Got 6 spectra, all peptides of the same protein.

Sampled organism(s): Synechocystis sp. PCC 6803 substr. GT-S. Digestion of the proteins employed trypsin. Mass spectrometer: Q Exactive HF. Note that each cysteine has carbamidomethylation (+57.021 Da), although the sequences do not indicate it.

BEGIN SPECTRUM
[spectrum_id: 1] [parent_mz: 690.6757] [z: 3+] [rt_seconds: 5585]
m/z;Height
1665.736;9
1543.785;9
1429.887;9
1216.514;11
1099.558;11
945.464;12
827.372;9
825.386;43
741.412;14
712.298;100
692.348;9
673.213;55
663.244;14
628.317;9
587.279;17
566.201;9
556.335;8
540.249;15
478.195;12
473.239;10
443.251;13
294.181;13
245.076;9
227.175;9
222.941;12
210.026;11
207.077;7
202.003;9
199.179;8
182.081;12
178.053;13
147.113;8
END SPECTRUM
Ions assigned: 147.113 y1 +K | 294.181 y2 +F | 540.249 y4 +MD | 712.298 y6 +GD | 825.386 y7 +L | 1216.514 y10 +EDF | 227.175 b2 +IL | 443.251 b4 +TD | 556.335 b5 +I | 741.412 b7 +QG | 199.179 a2 | 245.076 int ED
Proposed sequence: ILTDIQGIEDFLGDMDFK, probability 0.99

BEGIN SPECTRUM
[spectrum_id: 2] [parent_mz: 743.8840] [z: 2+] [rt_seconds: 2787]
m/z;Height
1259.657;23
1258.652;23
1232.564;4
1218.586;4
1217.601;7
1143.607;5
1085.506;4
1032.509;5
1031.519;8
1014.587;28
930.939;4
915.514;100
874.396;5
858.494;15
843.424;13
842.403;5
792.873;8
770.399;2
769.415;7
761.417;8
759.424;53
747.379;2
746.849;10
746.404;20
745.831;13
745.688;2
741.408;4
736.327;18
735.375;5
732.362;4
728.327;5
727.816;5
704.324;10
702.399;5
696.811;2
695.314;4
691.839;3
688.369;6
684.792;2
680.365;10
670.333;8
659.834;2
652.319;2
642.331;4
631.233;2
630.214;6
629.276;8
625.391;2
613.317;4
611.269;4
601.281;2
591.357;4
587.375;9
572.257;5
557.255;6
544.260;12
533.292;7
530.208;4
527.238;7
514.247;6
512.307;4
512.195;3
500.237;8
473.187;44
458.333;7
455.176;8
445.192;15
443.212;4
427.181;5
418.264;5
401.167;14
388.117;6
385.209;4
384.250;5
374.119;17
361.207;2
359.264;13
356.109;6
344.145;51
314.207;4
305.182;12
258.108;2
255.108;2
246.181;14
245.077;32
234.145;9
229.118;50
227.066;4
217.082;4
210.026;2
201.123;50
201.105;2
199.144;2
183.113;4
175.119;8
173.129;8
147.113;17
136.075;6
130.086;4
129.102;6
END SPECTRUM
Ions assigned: 147.113 y1 +K | 246.181 y2 +V | 359.264 y3 +I | 458.333 y4 +V | 587.375 y5 +E | 702.399 y6 +D | 759.424 y7 +G | 858.494 y8 +V | 915.514 y9 +G | 1014.587 y10 +V | 1258.652 y12 +DE | 229.118 b2 +VE | 344.145 b3 +D | 473.187 b4 +E | 572.257 b5 +V | 629.276 b6 +G | 129.102 y1-H2O | 130.086 y1-NH3 | 741.408 y7-H2O | 455.176 b4-H2O | 611.269 b6-H2O | 201.123 a2 | 445.192 a4 | 544.260 a5 | 601.281 a6 | 735.375 prec-NH3^2 | 217.082 int ED-CO | 227.066 int ED-H2O | 245.077 int ED | 356.109 int EDE-H2O | 374.119 int EDE | 385.209 int EVGV | 401.167 int DEVG | 1259.657 y12 13C
Proposed sequence: VEDEVGVGDEVIVK, probability 0.99

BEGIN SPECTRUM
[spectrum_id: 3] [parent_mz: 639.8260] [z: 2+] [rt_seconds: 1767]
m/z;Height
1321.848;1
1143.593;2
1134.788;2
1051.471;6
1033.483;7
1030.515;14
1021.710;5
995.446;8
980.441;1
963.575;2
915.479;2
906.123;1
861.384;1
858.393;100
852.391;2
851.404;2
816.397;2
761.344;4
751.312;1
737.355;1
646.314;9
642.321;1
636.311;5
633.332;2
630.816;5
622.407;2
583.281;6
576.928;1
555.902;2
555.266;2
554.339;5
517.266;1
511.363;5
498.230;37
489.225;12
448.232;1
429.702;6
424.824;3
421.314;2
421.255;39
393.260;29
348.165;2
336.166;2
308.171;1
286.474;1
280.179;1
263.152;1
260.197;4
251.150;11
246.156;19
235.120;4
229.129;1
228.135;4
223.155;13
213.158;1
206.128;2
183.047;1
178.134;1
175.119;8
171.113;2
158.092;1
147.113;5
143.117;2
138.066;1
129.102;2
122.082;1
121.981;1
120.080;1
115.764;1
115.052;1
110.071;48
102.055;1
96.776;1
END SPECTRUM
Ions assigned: 175.119 y1 +R | 246.156 y2 +A | 517.266 y5 +AAE | 646.314 y6 +E | 761.344 y7 +D | 858.393 y8 +P | 429.702 y8^2 | 995.446 y9 +H | 498.230 y9^2 | 583.281 y11^2 +GI | 171.113 b2 +LG | 421.255 b4 +IH | 633.332 b6 +PD | 1033.483 b10 | 158.092 y1-NH3 | 229.129 y2-NH3 | 489.225 y9-H2O^2 | 308.171 b6-H2O^2 | 143.117 a2 | 393.260 a4 | 630.816 prec-H2O^2 | 223.155 int IH-CO | 235.120 int HP | 251.150 int IH | 102.055 imm E | 110.071 imm H
Proposed sequence: LGIHPDEAAEAR, probability 0.99

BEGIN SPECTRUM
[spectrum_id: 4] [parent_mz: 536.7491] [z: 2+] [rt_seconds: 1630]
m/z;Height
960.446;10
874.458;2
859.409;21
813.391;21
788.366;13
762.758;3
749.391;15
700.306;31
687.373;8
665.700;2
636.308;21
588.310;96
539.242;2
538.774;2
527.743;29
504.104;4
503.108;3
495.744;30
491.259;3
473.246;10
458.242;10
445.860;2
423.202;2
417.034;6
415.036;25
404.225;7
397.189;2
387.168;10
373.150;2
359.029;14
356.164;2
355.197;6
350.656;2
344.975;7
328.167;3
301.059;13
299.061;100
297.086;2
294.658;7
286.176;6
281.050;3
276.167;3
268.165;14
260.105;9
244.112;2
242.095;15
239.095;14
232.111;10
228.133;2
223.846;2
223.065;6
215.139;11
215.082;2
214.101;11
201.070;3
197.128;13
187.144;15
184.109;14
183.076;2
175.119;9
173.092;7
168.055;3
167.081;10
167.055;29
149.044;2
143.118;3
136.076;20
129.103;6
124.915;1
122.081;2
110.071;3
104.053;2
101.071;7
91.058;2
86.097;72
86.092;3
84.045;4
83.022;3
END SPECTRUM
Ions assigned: 175.119 y1 +R | 276.167 y2 +T | 423.202 y3 +M[Oxidation] | 700.306 y5 +YN | 350.656 y5^2 | 813.391 y6 +I | 260.105 b2 +QM | 473.246 y4-CH4SO | 636.308 y5-CH4SO | 749.391 y6-CH4SO | 242.095 b2-H2O | 356.164 b3-NH3 | 101.071 a1 | 232.111 a2 | 527.743 prec-H2O^2 | 84.045 imm Q-NH3 | 86.097 imm L/I | 104.053 imm M | 136.076 imm Y
Proposed sequence: QMIYNM[Oxidation]TR, probability 0.99

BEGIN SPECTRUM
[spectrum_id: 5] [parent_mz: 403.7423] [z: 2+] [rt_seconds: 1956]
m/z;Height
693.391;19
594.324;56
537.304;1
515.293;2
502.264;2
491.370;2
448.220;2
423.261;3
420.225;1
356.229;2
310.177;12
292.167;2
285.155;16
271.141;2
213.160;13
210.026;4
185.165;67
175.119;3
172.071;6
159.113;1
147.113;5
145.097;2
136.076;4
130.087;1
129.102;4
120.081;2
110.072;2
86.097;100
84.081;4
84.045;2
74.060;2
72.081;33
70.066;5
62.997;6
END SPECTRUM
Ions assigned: 147.113 y1 +K | 310.177 y2 +Y | 423.261 y3 +L | 537.304 y4 +N | 594.324 y5 +G | 693.391 y6 +V | 213.160 b2 +LV | 129.102 y1-H2O | 130.087 y1-NH3 | 292.167 y2-H2O | 185.165 a2 | 172.071 int GN | 271.141 int VGN | 285.155 int GNL | 448.220 int GNLY | 72.081 imm V | 84.081 imm K-NH3 | 86.097 imm L/I | 136.076 imm Y
Proposed sequence: LVGNLYK, probability 0.99

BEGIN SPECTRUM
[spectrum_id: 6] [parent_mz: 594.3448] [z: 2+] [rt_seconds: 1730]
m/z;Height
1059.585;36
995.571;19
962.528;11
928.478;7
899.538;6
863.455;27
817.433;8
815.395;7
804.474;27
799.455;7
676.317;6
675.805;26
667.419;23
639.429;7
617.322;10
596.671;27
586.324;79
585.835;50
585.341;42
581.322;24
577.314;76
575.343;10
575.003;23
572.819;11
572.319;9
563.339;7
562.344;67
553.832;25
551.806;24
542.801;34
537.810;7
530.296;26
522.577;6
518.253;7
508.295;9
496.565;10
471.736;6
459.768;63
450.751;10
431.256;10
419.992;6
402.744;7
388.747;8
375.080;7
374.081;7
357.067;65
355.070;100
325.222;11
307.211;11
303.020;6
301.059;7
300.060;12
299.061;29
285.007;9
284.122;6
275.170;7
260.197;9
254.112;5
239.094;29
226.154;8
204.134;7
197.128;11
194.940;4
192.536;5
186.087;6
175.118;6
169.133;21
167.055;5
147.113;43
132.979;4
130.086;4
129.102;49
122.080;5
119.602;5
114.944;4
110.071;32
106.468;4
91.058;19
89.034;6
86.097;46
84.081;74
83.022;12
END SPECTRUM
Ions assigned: 147.113 y1 +K | 260.197 y2 +I | 863.455 y9 | 962.528 y10 +V | 1059.585 y11 +P | 530.296 y11^2 | 226.154 b2 +KP | 325.222 b3 +V | 815.395 b9 | 928.478 b10 +L | 129.102 y1-H2O | 130.086 y1-NH3 | 307.211 b3-H2O | 562.344 prec-CH4SO^2 | 585.341 prec-H2O^2 | 585.835 prec-NH3^2 | 84.081 imm K-NH3 | 86.097 imm L/I
Proposed sequence: KPVSGAAM[Oxidation]GLIK, probability 0.99

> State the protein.
Polyribonucleotide nucleotidyltransferase (pnp, P72659).

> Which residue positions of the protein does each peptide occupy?
LVGNLYK (301-307), KPVSGAAMGLIK (470-481), ILTDIQGIEDFLGDMDFK (488-505), QMIYNMTR (621-628), VEDEVGVGDEVIVK (673-686), LGIHPDEAAEAR (701-712).

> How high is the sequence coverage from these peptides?
10% of the protein: 71 of 718 residues.